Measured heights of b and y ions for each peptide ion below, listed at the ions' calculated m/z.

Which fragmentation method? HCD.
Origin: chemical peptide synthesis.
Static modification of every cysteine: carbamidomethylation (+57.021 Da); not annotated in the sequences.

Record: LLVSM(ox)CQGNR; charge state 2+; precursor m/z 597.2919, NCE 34
175.119 ... 45 = y1
227.175 ... 100 = b2
289.162 ... 3 = y2
326.244 ... 5 = b3
346.183 ... 19 = y3
474.242 ... 14 = y4
868.340 ... 2 = y7

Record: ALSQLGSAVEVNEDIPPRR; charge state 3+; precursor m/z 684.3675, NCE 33
175.119 ... 100 = y1
185.128 ... 17 = b2
272.160 ... 14 = b3
525.326 ... 6 = y4
570.325 ... 6 = b6
638.410 ... 15 = y5
657.357 ... 6 = b7
662.354 ... 7 = y11^2
697.873 ... 7 = y12^2
753.437 ... 23 = y6
769.900 ... 47 = y14^2
826.442 ... 30 = y15^2
882.479 ... 10 = y7
890.471 ... 18 = y16^2
933.987 ... 19 = y17^2
956.505 ... 79 = b10

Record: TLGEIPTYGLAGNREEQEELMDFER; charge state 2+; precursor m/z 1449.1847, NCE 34
175.119 ... 81 = y1
215.139 ... 25 = b2
272.160 ... 22 = b3
401.203 ... 29 = b4
451.230 ... 100 = y3
810.381 ... 25 = y6

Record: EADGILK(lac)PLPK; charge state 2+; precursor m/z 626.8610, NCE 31
147.113 ... 40 = y1
201.087 ... 10 = b2
244.166 ... 79 = y2
316.114 ... 6 = b3
357.250 ... 5 = y3
373.135 ... 15 = b4
384.255 ... 9 = y6^2
440.797 ... 1 = y7^2
454.302 ... 85 = y4
469.308 ... 1 = y8^2
486.219 ... 7 = b5
505.282 ... 1 = b9^2
553.808 ... 1 = b10^2
654.419 ... 49 = y5
767.503 ... 100 = y6
880.587 ... 9 = y7
896.472 ... 1 = b8
937.608 ... 21 = y8
1052.635 ... 24 = y9
1123.672 ... 1 = y10